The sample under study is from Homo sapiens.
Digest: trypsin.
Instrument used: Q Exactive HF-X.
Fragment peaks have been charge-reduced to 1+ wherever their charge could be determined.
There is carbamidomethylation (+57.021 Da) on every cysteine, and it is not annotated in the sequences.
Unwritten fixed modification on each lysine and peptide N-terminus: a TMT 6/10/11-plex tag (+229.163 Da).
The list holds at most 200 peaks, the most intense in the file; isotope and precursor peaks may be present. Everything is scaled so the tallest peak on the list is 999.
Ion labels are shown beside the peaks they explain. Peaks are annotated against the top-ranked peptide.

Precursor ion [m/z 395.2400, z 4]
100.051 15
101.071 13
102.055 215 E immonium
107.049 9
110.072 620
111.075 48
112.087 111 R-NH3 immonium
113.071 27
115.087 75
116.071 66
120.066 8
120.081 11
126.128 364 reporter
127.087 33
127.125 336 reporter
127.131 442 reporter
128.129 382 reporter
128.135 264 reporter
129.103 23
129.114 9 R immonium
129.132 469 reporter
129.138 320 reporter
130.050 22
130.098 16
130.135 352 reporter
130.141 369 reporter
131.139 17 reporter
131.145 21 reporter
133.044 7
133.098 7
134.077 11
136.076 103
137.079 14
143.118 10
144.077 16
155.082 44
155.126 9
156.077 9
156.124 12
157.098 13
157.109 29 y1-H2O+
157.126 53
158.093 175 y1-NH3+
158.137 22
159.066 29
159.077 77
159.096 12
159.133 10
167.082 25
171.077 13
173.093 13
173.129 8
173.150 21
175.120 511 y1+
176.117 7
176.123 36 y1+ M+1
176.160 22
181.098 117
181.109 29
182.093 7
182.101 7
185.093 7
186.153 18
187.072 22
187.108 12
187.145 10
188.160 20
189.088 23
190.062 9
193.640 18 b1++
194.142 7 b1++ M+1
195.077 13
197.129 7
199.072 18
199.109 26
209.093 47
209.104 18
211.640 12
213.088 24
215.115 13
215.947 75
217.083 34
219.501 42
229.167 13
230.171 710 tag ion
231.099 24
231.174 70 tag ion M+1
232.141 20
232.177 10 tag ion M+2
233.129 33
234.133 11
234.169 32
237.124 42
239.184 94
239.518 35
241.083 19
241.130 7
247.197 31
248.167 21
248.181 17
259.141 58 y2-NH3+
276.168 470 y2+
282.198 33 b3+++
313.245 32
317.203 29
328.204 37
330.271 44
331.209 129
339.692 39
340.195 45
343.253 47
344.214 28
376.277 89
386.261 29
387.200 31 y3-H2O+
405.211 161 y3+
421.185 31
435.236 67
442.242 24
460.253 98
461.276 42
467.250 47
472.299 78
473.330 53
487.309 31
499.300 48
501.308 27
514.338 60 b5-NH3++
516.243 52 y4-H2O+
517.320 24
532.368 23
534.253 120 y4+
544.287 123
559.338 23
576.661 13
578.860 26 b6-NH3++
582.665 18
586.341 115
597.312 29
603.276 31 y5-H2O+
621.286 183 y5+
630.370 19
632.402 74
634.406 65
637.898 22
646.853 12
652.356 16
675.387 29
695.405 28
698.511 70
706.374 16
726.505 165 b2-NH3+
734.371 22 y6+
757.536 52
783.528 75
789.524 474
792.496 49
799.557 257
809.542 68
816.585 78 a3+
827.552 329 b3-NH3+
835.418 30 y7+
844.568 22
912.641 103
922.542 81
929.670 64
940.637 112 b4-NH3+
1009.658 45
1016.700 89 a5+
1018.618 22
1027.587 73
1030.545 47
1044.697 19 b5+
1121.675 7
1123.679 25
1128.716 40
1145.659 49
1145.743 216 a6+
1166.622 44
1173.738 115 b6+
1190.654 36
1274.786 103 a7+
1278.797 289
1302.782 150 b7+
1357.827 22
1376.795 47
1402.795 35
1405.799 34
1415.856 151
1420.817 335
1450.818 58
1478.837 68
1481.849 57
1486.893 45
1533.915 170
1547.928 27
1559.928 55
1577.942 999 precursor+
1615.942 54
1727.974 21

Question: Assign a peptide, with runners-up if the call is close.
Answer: RKTLSEETR
Estimated probability: 99%